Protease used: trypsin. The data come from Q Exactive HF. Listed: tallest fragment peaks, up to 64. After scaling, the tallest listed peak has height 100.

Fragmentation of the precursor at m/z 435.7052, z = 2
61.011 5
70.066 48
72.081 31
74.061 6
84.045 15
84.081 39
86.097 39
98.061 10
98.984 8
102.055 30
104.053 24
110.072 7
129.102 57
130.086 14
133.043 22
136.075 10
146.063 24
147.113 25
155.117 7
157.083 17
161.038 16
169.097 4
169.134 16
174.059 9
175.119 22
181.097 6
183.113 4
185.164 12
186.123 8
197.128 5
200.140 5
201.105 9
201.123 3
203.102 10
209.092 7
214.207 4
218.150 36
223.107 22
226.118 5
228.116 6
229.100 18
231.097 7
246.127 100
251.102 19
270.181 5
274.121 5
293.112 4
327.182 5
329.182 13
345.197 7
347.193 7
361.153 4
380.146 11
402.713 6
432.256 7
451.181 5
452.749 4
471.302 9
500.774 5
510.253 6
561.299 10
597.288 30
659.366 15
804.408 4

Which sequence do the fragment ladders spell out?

A neutral mass of 869.396 Da follows from the precursor at m/z 435.7052 with charge 2+.

Starting from water plus a proton (19.018), the y series reads from the C-terminus:
y1 147.113: +128.095 = K
y2 218.150: +71.037 = A
y3 347.193: +129.043 = E
y4 510.253: +163.060 = Y
y5 597.288: +87.035 = S
Mass difference, last y ion to MH+: 273.12 = perhaps C(+57.02) + L/I, or S + W (order unknown)

b ions read from the N-terminal end; the starting point is a proton (1.007):
b2 274.121: +273.114 = perhaps C(+57.02) + L/I, or S + W (order unknown)
b3 361.153: +87.032 = S

Partial sequence: <gap 273.114>SYEAK.

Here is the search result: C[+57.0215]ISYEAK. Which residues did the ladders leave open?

273.114 = C[+57.0215]I (calculated 273.115)
Peptide mass: 869.395 Da (calculated).

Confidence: 99%
Fragment assignments: imm(E-H2O) 84.045; imm(K-NH3) 84.081; imm(L/I) 86.097; imm(E) 102.055; y1-H2O 129.102; y1-NH3 130.086; a1 133.043; imm(Y) 136.075; y1 147.113; y2-H2O 200.140; y2-NH3 201.123; y2 218.150; a2 246.127; b2 274.121; y3-H2O 329.182; y3 347.193; b3 361.153; int. SYE 380.146; int. SYEA 451.181; y4 510.253; y5 597.288